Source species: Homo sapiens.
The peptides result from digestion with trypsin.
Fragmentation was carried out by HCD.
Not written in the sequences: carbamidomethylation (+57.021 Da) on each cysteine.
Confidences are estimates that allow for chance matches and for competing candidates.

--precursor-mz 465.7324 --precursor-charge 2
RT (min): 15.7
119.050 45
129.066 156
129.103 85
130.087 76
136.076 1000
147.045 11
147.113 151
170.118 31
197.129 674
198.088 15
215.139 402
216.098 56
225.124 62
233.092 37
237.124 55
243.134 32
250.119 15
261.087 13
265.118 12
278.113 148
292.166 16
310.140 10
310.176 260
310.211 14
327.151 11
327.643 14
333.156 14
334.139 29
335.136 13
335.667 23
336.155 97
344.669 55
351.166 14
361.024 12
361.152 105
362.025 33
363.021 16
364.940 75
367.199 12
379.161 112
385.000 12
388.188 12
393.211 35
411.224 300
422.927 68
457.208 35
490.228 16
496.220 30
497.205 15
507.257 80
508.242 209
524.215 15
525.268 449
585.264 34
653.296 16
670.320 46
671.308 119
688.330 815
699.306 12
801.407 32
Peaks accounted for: 147.113 = y1 +K | 310.176 = y2 +Y | 411.224 = y3 +T | 525.268 = y4 +N | 688.330 = y5 +Y | 344.669 = y5(2+) | 801.407 = y6 +I | 243.134 = b2 +EI | 129.103 = y1-H2O | 130.087 = y1-NH3 | 292.166 = y2-H2O | 393.211 = y3-H2O | 507.257 = y4-H2O | 508.242 = y4-NH3 | 670.320 = y5-H2O | 671.308 = y5-NH3 | 335.667 = y5-H2O(2+) | 336.155 = y5-NH3(2+) | 225.124 = b2-H2O | 388.188 = b3-H2O | 215.139 = a2 | 198.088 = internal NT-H2O | 216.098 = internal NT | 237.124 = internal TY-CO | 250.119 = internal YN-CO | 265.118 = internal TY | 278.113 = internal YN | 361.152 = internal YNT-H2O | 379.161 = internal YNT | 136.076 = Y immonium
Hits: {"EIYNTYK": "fair, 70%", "ELYNTYK": "speculative, 25%"}
Neutral mass: 929.450 Da